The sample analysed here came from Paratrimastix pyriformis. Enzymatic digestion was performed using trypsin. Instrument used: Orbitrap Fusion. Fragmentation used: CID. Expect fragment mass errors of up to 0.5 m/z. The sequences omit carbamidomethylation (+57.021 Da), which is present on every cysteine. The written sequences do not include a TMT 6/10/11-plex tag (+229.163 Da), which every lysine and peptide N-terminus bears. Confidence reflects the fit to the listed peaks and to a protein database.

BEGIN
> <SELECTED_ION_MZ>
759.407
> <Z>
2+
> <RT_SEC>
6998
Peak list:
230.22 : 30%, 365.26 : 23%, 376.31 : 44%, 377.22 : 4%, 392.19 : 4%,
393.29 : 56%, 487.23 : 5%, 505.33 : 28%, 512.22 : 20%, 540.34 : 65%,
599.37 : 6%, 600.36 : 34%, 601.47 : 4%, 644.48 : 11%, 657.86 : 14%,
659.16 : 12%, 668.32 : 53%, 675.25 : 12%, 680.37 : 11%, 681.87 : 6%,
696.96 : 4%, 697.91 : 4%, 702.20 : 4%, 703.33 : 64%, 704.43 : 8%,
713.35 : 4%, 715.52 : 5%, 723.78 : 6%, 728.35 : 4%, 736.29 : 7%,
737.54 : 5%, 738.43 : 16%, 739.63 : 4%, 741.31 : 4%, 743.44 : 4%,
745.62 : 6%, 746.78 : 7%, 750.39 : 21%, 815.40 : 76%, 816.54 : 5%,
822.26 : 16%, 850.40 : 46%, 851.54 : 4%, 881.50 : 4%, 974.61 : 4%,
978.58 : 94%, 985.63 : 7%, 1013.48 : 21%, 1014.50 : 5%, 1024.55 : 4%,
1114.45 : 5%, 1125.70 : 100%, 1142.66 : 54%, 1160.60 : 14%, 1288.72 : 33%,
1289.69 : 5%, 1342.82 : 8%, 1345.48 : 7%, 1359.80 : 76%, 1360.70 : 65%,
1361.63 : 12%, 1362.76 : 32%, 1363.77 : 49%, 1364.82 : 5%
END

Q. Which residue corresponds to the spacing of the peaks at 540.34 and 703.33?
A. Taking the difference yields 162.99, in agreement with tyrosine (Y), residue mass 163.06.

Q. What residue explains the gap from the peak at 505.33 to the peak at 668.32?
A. The distance between the peaks is 162.99, which fits the residue mass of tyrosine (Y), 163.06.

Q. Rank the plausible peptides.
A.
1. YFYFYEK [0.99]

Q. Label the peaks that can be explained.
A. 1125.70 is y(6), 978.58 is y(5), 815.40 is y(4), 540.34 is b(2), 703.33 is b(3), 393.29 is b(1), 1142.66 is b(6), 668.32 is y(3), 850.40 is b(4), 376.31 is y(1), 505.33 is y(2), 365.26 is a(1), 750.39 is parent-18^2+, 1013.48 is b(5), 512.22 is a(2), 675.25 is a(3), 704.43 is b(3) isotope, 1014.50 is b(5) isotope, 487.23 is y(2)-18, 816.54 is y(4) isotope, 851.54 is b(4) isotope, 377.22 is y(1) isotope